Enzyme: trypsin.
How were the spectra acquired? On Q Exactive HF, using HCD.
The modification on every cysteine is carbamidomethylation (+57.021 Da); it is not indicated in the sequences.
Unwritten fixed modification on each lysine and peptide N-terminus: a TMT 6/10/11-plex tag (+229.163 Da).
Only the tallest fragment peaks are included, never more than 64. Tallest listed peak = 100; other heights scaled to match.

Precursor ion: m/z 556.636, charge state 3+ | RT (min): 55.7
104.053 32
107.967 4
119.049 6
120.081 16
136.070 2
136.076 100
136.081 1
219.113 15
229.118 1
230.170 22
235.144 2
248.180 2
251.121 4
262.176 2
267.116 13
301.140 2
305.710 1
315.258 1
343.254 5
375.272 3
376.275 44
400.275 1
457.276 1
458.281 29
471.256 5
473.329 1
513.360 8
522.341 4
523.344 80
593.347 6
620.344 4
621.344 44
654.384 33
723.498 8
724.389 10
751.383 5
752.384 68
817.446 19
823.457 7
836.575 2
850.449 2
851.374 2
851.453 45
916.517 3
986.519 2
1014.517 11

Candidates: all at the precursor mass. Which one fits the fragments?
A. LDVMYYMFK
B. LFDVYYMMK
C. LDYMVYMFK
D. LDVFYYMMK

C
Matching the b and y ions to the spectrum gives 9 for A, 2 for B, 12 for C and 3 for D.

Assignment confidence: very strong
Fragment assignments:
104.05 imm M
120.08 imm F
136.08 imm Y
230.17 tag ion
262.18 y2++
315.26 a1+
343.25 b1+
376.28 y1+
458.28 b2+
523.34 y2+
593.35 a3+
621.34 b3+
654.38 y3+
724.39 a4+
752.38 b4+
817.45 y4+
823.46 a5+
851.45 b5+
916.52 y5+
986.52 a6+
1014.52 b6+